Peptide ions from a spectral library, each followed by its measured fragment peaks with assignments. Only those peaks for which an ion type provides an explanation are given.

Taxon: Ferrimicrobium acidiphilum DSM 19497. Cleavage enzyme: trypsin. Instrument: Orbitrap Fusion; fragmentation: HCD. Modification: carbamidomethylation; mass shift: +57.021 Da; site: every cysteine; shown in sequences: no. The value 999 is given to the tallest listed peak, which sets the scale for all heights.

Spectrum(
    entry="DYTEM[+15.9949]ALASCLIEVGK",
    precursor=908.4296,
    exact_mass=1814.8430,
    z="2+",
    mz_array=[204.134, 279.097, 303.202, 432.248, 727.261, 905.486, 976.517, 1089.593, 1160.641, 1307.666],
    intensity_array=[631, 278, 251, 562, 375, 679, 999, 782, 676, 444],
    annotation=["y2", "b2", "y3", "y4", "b6", "y8", "y9", "y10", "y11", "y12"]
)
Confidence in the match: 99%

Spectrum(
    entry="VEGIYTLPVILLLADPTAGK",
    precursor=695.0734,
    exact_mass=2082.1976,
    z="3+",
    mz_array=[201.124, 204.136, 227.177, 229.119, 435.229, 473.274, 588.301, 659.340, 748.425, 758.412, 772.424, 776.423, 885.511, 972.547, 998.596, 1067.628, 1085.634, 1198.716, 1199.723, 1307.808],
    intensity_array=[87, 89, 120, 135, 90, 591, 447, 938, 123, 156, 999, 309, 556, 340, 290, 222, 350, 102, 142, 205],
    annotation=["a2", "y2", "int(IL)", "b2", "int(GIYT)", "y5", "y6", "y7", "a7", "b7-H2O", "y8", "b7", "y9", "b9", "y10", "b10-H2O", "b10", "b11", "b11+i", "y13"]
)
Confidence in the match: 99%